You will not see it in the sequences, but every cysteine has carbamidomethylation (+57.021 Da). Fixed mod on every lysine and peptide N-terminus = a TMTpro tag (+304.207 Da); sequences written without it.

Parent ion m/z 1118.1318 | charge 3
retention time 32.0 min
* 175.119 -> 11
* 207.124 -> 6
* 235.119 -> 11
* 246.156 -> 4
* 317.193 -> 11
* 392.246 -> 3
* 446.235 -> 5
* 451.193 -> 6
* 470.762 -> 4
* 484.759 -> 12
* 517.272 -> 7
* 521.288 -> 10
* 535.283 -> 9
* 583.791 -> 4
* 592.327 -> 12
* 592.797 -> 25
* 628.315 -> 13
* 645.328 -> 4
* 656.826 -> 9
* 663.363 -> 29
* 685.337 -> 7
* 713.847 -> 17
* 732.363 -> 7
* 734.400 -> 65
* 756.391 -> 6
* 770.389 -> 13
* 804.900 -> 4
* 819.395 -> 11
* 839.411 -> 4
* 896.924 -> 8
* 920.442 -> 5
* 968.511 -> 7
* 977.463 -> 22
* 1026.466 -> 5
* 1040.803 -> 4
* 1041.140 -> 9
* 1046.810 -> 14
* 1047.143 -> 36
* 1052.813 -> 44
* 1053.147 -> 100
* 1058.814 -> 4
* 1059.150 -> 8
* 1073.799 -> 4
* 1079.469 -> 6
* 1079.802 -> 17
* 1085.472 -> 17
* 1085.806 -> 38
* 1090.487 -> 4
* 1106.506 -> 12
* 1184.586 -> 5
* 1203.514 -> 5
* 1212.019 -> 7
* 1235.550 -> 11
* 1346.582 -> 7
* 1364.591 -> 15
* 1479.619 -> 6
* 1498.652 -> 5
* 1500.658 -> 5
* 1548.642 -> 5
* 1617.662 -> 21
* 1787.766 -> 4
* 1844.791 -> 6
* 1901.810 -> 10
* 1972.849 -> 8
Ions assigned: y1 = 175.119, int. PH-CO = 207.124, int. PH = 235.119, y2 = 246.156, y3 = 317.193, b1 = 392.246, y4 = 446.235, int. PHTD = 451.193, b7^2+ = 484.759, y5 = 517.272, b2 = 521.288, b8^2+ = 535.283, b9-H2O^2+ = 583.791, b3 = 592.327, b9^2+ = 592.797, b10^2+ = 628.315, y6 = 645.328, b11^2+ = 656.826, b4 = 663.363, b12^2+ = 685.337, b13^2+ = 713.847, y7 = 732.363, b5 = 734.400, b14^2+ = 770.389, b15-H3PO4^2+ = 804.900, y8 = 819.395, y9 = 920.442, b7 = 968.511, y10 = 977.463, precursor-H3PO4^3+ = 1085.472, precursor-H3PO4^3+ 13C = 1085.806, y11 = 1106.506, b9 = 1184.586, y12 = 1235.550, y13-H2O = 1346.582, y13 = 1364.591, y14 = 1479.619, y15-H3PO4 = 1548.642
Call: SEAAAPHTDAGGGLS(+79.97)S(+79.97)DEEEGTSSQAEAAR, 99%
Mods: phosphorylation on S15 and phosphorylation on S16 | Monoisotopic mass: 3351.3738 Da | Precursor error: -0.1 ppm | Intensity explained: 57% | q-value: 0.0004 | Observed mass: 3351.374 Da

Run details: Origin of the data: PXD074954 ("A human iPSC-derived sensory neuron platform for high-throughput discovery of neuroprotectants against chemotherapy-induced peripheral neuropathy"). Organism of origin: Homo sapiens. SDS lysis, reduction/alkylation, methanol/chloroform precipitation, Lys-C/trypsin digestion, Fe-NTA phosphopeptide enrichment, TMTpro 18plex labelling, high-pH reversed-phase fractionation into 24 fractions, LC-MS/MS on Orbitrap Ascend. Sample details: run type: fraction series; extract: Fe-NTA phosphopeptide enrichment; fraction: 17. enzyme=trypsin. Fragmentation was carried out by HCD, with Orbitrap Ascend as the instrument.